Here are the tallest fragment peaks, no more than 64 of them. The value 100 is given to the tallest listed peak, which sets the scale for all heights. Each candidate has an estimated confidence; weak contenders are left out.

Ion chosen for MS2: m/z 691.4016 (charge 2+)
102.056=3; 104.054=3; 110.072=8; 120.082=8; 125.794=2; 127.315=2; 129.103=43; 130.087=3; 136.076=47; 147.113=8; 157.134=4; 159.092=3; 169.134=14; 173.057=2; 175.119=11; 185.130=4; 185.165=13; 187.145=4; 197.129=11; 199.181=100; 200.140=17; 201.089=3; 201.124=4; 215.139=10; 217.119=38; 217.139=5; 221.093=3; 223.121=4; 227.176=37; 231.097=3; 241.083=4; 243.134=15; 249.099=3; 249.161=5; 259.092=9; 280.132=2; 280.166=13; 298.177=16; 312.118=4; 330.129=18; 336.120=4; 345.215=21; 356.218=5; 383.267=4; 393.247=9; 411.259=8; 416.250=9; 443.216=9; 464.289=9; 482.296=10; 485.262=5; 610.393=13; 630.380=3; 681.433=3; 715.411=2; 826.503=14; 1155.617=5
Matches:
1. IIEEAPVTIAKPT, probability 99%
Mods: none
Molecular formula: C63H108N14O20
Share of listed intensity explained: 52%
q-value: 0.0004
Observed mass: 1380.789 Da
Peptide ends: one end was not made by the enzyme
Fragment annotation:
102.056=3 = y1-H2O; 104.054=3 = unknown; 110.072=8 = unknown; 120.082=8 = unknown; 125.794=2 = unknown; 127.315=2 = unknown; 129.103=43 = unknown; 130.087=3 = unknown; 136.076=47 = unknown; 147.113=8 = unknown; 157.134=4 = unknown; 159.092=3 = unknown; 169.134=14 = unknown; 173.057=2 = unknown; 175.119=11 = unknown; 185.130=4 = unknown; 185.165=13 = unknown; 187.145=4 = unknown; 197.129=11 = unknown; 199.181=100 = a2; 200.140=17 = unknown; 201.089=3 = unknown; 201.124=4 = unknown; 215.139=10 = unknown; 217.119=38 = y2; 217.139=5 = unknown; 221.093=3 = unknown; 223.121=4 = unknown; 227.176=37 = b2; 231.097=3 = unknown; 241.083=4 = unknown; 243.134=15 = unknown; 249.099=3 = unknown; 249.161=5 = unknown; 259.092=9 = unknown; 280.132=2 = unknown; 280.166=13 = PVT-H2O internal; 298.177=16 = PVT internal; 312.118=4 = EEA-H2O internal; 330.129=18 = EEA internal; 336.120=4 = unknown; 345.215=21 = y3; 356.218=5 = b3; 383.267=4 = unknown; 393.247=9 = unknown; 411.259=8 = PVTI internal; 416.250=9 = y4; 443.216=9 = IEEA internal; 464.289=9 = unknown; 482.296=10 = PVTIA internal; 485.262=5 = b4; 610.393=13 = PVTIAK internal; 630.380=3 = y6; 681.433=3 = unknown; 715.411=2 = unknown; 826.503=14 = y8; 1155.617=5 = y11

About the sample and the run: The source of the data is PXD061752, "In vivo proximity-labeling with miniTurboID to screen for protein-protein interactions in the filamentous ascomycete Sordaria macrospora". organism=Sordaria macrospora. Proximity labeling (BioID) with a smaller miniTurboID biotin ligase was tested in the filamentous fungus Sordaria macrospora, using the STRIPAK interactor SCI1 as bait. Strains expressing SCI1-TurboID, SCI1-miniTurboID (complementing a sci1 deletion) or free TurboID (control) were grown in three biological replicates, and biotinylated proteins were enriched and identified by label-free LC-MS. Experimental condition: material: mycelium, biotin affinity-enriched proteins; medium: Biomalt maize medium. Digestion protease: trypsin. The instrument used was Q Exactive HF. The peak lists were processed by MaxQuant, which moves fragments of known charge to their 1+ m/z.